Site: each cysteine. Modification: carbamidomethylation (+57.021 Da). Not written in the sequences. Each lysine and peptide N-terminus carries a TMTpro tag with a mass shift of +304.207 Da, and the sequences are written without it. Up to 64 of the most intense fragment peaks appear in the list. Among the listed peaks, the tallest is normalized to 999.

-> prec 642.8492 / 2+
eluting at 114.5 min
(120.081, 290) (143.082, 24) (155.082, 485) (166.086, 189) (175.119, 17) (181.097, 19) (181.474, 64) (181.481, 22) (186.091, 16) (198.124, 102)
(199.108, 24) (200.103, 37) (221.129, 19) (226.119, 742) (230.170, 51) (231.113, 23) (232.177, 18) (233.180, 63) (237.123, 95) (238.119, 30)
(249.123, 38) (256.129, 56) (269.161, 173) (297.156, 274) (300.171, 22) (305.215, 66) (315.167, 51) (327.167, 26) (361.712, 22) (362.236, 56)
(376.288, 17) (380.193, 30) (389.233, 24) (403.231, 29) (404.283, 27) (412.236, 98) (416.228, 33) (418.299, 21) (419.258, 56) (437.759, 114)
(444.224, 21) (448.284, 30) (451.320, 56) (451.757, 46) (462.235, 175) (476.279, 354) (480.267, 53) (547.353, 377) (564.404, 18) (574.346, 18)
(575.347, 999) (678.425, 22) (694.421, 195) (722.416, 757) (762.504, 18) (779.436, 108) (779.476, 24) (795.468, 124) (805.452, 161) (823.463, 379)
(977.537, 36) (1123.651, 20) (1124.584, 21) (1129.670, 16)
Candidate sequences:
#1 GGGVFTPGAAF, probability 99%
Mods: only the fixed ones
Precursor error: +0.3 ppm
Backbone bonds with an ion: 9 of 10
Protein's organism: Mus musculus
Termini: one end was not made by the enzyme
Order not shown by the fragments: P7-G8
Fragment matches:
120.081,Imm-F
143.082,int. AA
155.082,int. PG
166.086,y1
181.097,int. TP-H2O
199.108,int. TP
200.103,int. GAA
221.129,int. FT-CO
226.119,int. PGA
231.113,int. FT-H2O
237.123,y2
238.119,int. TPG-H2O
249.123,int. FT
256.129,int. TPG
297.156,int. PGAA
305.215,whole tag
327.167,int. TPGA
362.236,b1
419.258,b2
448.284,a3
462.235,y5
476.279,b3
547.353,a4
575.347,b4
694.421,a5
722.416,b5
795.468,a6
805.452,b6-H2O
823.463,b6
977.537,b8

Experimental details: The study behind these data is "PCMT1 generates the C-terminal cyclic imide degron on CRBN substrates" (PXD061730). Organisms in this study: Homo sapiens and Mus musculus. Recorded for this sample: run type: fraction series; material: hippocampus; tmt channels: wild type and Crbn knockout mice (4 each); fraction: 14. Protease used: trypsin. Instrument: Orbitrap Eclipse (fragmentation by HCD).